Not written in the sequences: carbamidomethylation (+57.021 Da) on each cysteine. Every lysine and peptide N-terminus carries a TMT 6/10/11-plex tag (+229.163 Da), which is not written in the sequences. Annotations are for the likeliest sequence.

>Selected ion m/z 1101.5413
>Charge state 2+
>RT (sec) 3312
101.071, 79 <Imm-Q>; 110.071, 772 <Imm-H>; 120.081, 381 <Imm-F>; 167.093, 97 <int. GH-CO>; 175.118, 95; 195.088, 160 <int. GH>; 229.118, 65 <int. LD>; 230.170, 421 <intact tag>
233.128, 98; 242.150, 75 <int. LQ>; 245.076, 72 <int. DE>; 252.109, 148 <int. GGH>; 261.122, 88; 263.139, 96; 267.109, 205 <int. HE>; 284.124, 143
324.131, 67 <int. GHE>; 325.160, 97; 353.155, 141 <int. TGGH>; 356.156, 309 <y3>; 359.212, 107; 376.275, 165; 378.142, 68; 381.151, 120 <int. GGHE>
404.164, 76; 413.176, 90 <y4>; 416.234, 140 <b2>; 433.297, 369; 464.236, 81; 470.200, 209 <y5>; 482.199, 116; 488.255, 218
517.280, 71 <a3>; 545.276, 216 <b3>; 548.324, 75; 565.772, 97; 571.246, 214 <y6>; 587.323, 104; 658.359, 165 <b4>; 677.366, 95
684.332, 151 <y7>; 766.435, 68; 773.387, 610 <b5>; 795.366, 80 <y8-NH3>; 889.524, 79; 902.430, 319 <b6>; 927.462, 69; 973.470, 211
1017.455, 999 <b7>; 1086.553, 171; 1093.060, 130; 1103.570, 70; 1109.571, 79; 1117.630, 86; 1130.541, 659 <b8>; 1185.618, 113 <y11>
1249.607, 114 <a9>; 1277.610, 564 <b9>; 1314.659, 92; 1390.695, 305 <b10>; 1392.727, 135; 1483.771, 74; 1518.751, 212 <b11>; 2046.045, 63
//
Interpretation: GEELDEDLFLQLTGGHEA (0.99)
PTMs: only the fixed ones
Molecular formula: C93[13C]4H149N22[15N]O35
Mass error: -0.5 ppm
Share of listed intensity explained: 70%
Cleavages seen: 14 of 17
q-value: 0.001
Peptide ends: one end was not made by the enzyme

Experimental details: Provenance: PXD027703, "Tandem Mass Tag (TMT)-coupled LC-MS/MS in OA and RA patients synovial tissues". The sample was prepared from Homo sapiens. Recorded for this sample: run type: fraction series; material: synovial tissue; mixed groups: rheumatoid arthritis pools and osteoarthritis pools; extract: high pH reversed-phase peptide fraction. The proteins had been digested by trypsin. Run on Q Exactive, fragmented with HCD.